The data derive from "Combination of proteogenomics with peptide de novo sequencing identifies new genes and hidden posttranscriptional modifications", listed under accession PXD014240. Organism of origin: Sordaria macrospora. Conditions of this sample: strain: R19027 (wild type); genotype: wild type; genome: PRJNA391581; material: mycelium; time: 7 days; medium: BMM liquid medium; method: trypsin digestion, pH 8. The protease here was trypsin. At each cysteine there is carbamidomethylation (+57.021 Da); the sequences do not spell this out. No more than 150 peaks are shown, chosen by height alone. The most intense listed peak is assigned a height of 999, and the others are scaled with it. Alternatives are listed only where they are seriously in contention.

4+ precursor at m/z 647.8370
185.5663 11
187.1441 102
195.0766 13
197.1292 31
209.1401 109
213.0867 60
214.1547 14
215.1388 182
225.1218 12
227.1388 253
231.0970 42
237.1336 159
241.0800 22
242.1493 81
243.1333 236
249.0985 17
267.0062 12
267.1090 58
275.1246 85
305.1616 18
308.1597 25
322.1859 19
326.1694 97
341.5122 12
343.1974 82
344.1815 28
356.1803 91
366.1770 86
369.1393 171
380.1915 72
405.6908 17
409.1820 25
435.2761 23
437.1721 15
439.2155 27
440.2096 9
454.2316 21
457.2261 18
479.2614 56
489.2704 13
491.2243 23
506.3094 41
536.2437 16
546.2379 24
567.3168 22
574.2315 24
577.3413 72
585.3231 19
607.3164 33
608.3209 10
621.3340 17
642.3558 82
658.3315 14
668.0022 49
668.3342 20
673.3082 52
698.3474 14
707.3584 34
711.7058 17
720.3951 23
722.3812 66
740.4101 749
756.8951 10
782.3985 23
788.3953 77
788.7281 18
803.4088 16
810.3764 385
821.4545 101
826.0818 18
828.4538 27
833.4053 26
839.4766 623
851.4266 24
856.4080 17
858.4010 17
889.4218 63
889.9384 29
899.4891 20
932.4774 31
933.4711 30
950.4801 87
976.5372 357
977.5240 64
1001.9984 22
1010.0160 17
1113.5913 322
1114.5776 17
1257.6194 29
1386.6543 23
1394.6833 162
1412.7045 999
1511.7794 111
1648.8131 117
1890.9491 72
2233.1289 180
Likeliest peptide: (ac)-ALETLQIEHVPSDHHVYAALFR (confidence 0.99)
Modified residues: acetylation on the N-terminus
Molecular formula: C118H178N32O34
Precursor error: +0.2 ppm
Explained intensity: 75%
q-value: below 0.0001
Protein: EKC/KEOPS complex subunit CGI121 (SMACR_00513, A0A8S8ZX17)
Position in protein: 2-23
Order taken from the database: A1-L2, I7-E8, S12-D13, F21-R22
Fragment ions: 187.1441 -> int. TL-28 | 197.1292 -> int. VP | 209.1401 -> int. HV-28 | 213.0867 -> int. ET-18 | 214.1547 -> int. LQ-28 | 215.1388 -> int. TL | 225.1218 -> int. LE-18 | 227.1388 -> b2 | 231.0970 -> int. ET | 237.1336 -> int. HV | 242.1493 -> int. LQ | 243.1333 -> int. LE | 249.0985 -> int. EH-18 | 267.1090 -> int. EH | 275.1246 -> int. HH | 305.1616 -> y2-17 | 322.1859 -> y2 | 326.1694 -> int. LET-18 | 343.1974 -> int. TLQ | 344.1815 -> int. LET | 356.1803 -> b3 | 366.1770 -> int. EHV | 380.1915 -> int. IEH | 435.2761 -> y3 | 439.2155 -> y11^3+ | 457.2261 -> b4 | 479.2614 -> int. IEHV | 506.3094 -> y4 | 574.2315 -> int. PSDHH | 577.3413 -> y5 | 658.3315 -> y11^2+ | 673.3082 -> int. PSDHHV | 698.3474 -> y12-17^2+ | 740.4101 -> y6 | 839.4766 -> y7 | 976.5372 -> y8 | 1010.0160 -> y17^2+ | 1113.5913 -> y9 | 1394.6833 -> y12-18 | 1412.7045 -> y12 | 1511.7794 -> y13 | 1648.8131 -> y14 | 1890.9491 -> y16 | 2233.1289 -> y19